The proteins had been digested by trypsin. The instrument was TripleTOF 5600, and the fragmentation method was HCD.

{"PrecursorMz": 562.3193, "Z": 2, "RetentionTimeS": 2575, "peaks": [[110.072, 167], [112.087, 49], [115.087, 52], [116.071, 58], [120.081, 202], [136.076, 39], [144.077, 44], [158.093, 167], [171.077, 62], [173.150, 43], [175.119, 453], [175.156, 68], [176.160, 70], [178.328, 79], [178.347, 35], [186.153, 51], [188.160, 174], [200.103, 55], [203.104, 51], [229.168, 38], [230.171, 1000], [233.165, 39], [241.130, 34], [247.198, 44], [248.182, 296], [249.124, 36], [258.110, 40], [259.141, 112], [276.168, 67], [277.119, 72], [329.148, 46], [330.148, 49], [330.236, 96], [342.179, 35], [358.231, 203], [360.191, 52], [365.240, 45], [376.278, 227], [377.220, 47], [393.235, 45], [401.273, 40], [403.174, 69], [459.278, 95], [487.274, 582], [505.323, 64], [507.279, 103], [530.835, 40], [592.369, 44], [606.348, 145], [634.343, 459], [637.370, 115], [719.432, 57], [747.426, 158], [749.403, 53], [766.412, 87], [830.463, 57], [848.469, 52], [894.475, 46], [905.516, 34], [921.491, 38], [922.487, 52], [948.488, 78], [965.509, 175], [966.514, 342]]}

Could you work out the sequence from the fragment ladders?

The precursor ion (m/z 562.3193, charge 2+) has a neutral mass of 1122.624 Da.

Take water plus a proton (19.018) as the start and read the y series from the C-terminus:
y1 175.119: +156.101 = R
y2 276.168: +101.049 = T
y3 377.220: +101.052 = T
y5 637.370: +260.150 = possibly F + L/I (order not shown)
y6 766.412: +129.042 = E
Taking the last y ion from MH+ leaves 357.22 = Q with the terminal +229.16

b series, reading in from the N-terminus, initial value a proton (1.007):
b1 358.231: +357.224 = Q with the terminal +229.16
b2 487.274: +129.043 = E
b3 634.343: +147.069 = F
b4 747.426: +113.083 = L/I
b5 848.469: +101.043 = T
Step from the final b ion to the whole peptide (MH+ - H2O): 257.15 = possibly R + T (order not shown)

It matches (tmt)-QEFLTTR, which is 1122.624 Da by calculation. The ladders do not distinguish L from I.

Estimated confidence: high
Interpreted peaks:
230.171  cleaved tag
487.274  b2
634.343  b3
175.119  y1
358.231  b1
120.081  imm(F)
158.093  y1-NH3
747.426  b4
606.348  a3
637.370  y5
259.141  y2-NH3
330.236  a1
459.278  a2
766.412  y6
277.119  internal EF
276.168  y2
719.432  a4
830.463  b5-H2O
848.469  b5
360.191  y3-NH3
203.104  internal TT
112.087  imm(R-NH3)
377.220  y3
249.124  internal EF-CO